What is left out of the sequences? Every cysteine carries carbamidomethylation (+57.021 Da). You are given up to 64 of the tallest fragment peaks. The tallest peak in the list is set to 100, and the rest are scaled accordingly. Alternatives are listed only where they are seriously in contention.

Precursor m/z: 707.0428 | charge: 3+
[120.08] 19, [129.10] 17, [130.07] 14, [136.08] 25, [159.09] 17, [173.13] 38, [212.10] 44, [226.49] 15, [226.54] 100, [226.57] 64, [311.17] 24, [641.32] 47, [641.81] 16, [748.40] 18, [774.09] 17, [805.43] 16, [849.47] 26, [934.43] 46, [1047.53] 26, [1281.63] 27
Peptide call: SIPNVILTPHIGGSTEEAQR, probability 0.60
Observed mass: 2118.107 Da
Assignments:
  173.13 a(2)
  311.17 internal PNV
  641.32 y(12)^2
  934.43 y(9)
  1047.53 y(10)
  1281.63 y(12)

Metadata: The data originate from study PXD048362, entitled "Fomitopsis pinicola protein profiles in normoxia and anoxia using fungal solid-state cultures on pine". The specimen is from Fomitopsis pinicola. Peptides were generated by digestion with trypsin. Run on Orbitrap Exploris 480.